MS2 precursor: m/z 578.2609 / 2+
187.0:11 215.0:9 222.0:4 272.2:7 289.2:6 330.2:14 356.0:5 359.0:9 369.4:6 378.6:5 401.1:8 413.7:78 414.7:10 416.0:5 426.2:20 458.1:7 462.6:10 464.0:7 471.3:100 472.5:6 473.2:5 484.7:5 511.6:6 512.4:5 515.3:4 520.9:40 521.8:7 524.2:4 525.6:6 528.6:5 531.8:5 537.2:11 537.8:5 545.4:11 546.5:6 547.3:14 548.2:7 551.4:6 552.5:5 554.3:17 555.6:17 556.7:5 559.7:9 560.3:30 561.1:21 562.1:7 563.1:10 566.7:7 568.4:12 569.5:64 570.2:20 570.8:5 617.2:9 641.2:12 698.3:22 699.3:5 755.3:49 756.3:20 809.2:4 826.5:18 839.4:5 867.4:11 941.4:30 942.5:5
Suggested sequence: DVDAGGSQHNR
Confidence in the match: 0.99
Modifications: none; Molecular formula: C44H70N18O19; Monoisotopic mass: 1154.5065 Da; Matched intensity: 64%; Backbone bonds with an ion: 9 of 10; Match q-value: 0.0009; Protein's organism: Mycobacterium tuberculosis; Precursor neutral mass: 1154.507 Da; Cleavage: one end was not made by the enzyme
Ions assigned: y9 2+ = 471.3 | y8 2+ = 413.7 | precursor-H2O 2+ = 569.5 | y7 = 755.3 | y10 2+ = 520.9 | y9 = 941.4 | y6 = 698.3 | y7 M+1 = 756.3 | y3 = 426.2 | y8 = 826.5 | y4 = 554.3 | b3 = 330.2 | y5 = 641.2 | a2 = 187.0 | y4-NH3 = 537.2 | b9 = 867.4 | b2 = 215.0 | b4 = 401.1 | b5 = 458.1 | y2-NH3 = 272.2 | y2 = 289.2 | y6 M+1 = 699.3 | a9 = 839.4 | y9 M+1 = 942.5 | b6 = 515.3 | y8-NH3 = 809.2

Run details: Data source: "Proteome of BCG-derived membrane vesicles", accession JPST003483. Organism: Mycobacterium tuberculosis variant bovis BCG. Sample conditions: strain: BCG; material: membrane vesicles; extract: SDS-PAGE in-gel tryptic digest. Peptides were produced with trypsin as the protease. Spectra were acquired on LTQ Orbitrap Velos Pro. Low-resolution MS/MS; allow 0.5 m/z on fragment masses.